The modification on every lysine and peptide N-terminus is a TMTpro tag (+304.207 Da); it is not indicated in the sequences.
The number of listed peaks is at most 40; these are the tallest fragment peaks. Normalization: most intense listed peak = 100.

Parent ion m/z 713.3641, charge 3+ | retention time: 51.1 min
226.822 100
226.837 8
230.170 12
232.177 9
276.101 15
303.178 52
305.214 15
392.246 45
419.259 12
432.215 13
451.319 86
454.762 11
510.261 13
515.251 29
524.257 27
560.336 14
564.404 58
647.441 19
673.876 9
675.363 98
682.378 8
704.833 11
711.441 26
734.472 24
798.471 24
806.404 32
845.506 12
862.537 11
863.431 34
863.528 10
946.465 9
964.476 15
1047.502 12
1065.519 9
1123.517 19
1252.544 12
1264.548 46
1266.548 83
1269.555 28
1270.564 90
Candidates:
* SPADMGTTM[+15.9949]QSM[+15.9949]LK (confident)
Modifications: oxidation on M9 and oxidation on M12
Elemental formula: C76[13C]14H154N18[15N]4O30S3
Share of listed intensity explained: 48%
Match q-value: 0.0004
Protein's organism: Bdellovibrio bacteriovorus
Neutral mass: 2137.070 Da
Interpreted peaks:
y(1) 451.319
y(2) 564.404
y(3) 711.441
y(4) 798.471
b(1) 392.246
b(3) 560.336
b(4) 675.363
b(5) 806.404
b(6) 863.431
b(7) 964.476
b(8) 1065.519
y(3)-CH4SO 647.441
y(4)-CH4SO 734.472
y(5)-CH4SO 862.537
y(5)-H2O^2+ 454.762
b(7)-H2O 946.465
b(8)-H2O 1047.502
internal-M[+15.9949]Q 276.101
cleaved tag 305.214

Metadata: The sample was prepared from Bdellovibrio bacteriovorus HD100. Sample conditions: strain: HD100 and K-12 MG1655; material: cell pellet; genotype: wild type; medium: Ca/HEPES buffer. Digestion was done with trypsin. These spectra were measured on Orbitrap Fusion Lumos.